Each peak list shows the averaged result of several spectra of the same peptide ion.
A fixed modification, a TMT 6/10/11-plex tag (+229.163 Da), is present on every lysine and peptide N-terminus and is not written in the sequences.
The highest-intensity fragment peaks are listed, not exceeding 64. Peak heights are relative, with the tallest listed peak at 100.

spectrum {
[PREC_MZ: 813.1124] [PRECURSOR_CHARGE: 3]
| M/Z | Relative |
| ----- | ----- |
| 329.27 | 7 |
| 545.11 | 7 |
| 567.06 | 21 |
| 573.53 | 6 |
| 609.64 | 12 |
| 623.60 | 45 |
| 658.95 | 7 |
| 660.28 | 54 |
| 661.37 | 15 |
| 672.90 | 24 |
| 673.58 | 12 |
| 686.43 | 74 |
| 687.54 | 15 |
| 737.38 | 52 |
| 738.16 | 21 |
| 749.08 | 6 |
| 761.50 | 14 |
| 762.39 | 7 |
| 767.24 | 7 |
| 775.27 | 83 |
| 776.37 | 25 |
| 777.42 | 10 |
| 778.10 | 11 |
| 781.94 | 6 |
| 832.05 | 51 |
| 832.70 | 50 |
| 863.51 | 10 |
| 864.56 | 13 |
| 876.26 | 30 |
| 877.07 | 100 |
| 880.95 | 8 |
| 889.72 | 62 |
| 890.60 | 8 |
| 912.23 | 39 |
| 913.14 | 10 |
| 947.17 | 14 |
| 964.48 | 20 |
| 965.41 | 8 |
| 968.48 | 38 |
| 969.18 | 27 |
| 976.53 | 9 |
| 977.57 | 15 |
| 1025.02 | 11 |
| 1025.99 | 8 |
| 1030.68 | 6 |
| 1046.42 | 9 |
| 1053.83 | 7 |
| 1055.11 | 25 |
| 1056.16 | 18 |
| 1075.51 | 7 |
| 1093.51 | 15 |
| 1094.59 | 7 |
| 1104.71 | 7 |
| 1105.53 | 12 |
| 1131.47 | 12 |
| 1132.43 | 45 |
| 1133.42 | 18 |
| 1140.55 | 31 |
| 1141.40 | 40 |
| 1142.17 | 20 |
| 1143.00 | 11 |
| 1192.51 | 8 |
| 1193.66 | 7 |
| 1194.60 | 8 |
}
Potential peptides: {"VSEDDKLVEYDALLVDR": "99%"}
Cleavages seen: 12 of 16
Stretches of unproven order: S2-E3, Y10-D11, V15-R17
Interpreted peaks:
* 329.27 = b1
* 567.06 = b6^2
* 623.60 = b7^2
* 660.28 = b4
* 661.37 = b4+i
* 672.90 = b8^2
* 686.43 = y6
* 687.54 = y6+i
* 737.38 = b9^2
* 775.27 = b5
* 776.37 = b5+i
* 832.05 = y12^2
* 876.26 = b11^2
* 889.72 = y13^2
* 912.23 = b12^2
* 947.17 = y14^2
* 964.48 = y8
* 965.41 = y8+i
* 968.48 = b13^2
* 1025.02 = b14^2
* 1055.11 = y16^2
* 1075.51 = y9-18
* 1093.51 = y9
* 1094.59 = y9+i
* 1132.43 = b16^2 or b6
* 1192.51 = y10
* 1193.66 = y10+i

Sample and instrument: Sample species: Zea mays. Fragmentation method: CID. Fragments were measured at unit resolution, so match them within 0.5 m/z.